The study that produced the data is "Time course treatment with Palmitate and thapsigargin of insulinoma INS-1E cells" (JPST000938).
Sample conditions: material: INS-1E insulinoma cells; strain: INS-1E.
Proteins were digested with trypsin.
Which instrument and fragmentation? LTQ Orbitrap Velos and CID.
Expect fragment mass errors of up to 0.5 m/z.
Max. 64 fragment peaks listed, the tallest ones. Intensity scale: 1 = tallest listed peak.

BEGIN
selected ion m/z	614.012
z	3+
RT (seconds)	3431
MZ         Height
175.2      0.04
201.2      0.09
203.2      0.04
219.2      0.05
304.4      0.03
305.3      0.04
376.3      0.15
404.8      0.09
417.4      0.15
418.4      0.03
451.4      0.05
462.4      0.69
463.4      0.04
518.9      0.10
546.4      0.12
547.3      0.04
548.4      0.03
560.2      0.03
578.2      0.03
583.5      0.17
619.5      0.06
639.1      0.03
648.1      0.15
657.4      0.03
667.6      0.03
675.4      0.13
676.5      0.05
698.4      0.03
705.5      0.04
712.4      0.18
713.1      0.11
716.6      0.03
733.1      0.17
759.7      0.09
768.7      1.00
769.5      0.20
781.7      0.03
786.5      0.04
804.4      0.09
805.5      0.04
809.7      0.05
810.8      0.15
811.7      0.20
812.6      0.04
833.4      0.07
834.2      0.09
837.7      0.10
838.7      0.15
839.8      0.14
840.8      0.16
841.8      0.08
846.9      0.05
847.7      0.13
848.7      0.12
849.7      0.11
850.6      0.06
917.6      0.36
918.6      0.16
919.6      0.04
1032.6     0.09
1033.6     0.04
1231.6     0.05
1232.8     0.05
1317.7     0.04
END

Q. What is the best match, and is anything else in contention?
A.
1) [+304.2054]-AK[+304.2054]DLEEELER - 0.99

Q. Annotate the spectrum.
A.
768.7 → b8++
462.4 → b3++
917.6 → y7
712.4 → b7++
733.1 → y9++
583.5 → b5++
918.6 → y7 13C
376.3 → b1
417.4 → y3
648.1 → b6++
675.4 → y5
546.4 → y4
518.9 → b4++
804.4 → y6
404.8 → b2++
1032.6 → y8
676.5 → y5 13C
175.2 → y1
805.5 → y6 13C
547.3 → y4 13C
1033.6 → y8 13C
786.5 → y6-H2O
304.4 → y2
657.4 → y5-H2O
418.4 → y3 13C
639.1 → b6-H2O++

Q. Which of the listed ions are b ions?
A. b1, b2, b3, b4, b5, b6, b7 and b8.

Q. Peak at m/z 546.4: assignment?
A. Ion: y4. m/z: 546.4. Corresponds to the last 4 residues (ELER), charge 1+.

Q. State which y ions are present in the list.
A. y1, y2, y3, y4, y5, y6, y7, y8 and y9.

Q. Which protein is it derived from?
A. Melanoma inhibitory activity protein 2 (Mia2, A0A8I5ZSK4, Rattus norvegicus), residues 1039 to 1048.